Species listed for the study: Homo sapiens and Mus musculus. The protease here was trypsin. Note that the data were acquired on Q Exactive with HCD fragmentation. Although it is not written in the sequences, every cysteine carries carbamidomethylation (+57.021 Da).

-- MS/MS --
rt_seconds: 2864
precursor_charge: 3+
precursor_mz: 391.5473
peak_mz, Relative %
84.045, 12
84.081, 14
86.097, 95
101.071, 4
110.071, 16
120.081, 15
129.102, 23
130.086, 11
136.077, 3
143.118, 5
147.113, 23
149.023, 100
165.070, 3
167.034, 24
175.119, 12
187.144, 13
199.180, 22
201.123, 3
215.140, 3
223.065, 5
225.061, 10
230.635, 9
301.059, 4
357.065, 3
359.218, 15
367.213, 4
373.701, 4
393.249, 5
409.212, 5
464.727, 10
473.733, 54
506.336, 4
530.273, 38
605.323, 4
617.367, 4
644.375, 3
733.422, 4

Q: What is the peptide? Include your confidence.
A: LLEELDRER (very high, 98%)

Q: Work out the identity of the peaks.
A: 84.045 E-H2O immonium, 86.097 L/I immonium, 175.119 y1, 199.180 a2, 230.635 y3++, 409.212 y6++, 464.727 y7-H2O++, 473.733 y7++, 530.273 y8++

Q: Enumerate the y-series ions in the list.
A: y1, y3, y6, y7 and y8.

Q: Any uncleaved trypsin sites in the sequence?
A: 1, namely after R7.

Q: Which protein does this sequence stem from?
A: Adenomatous polyposis coli protein 2 (APC2, O95996, Homo sapiens), residues 130 to 138.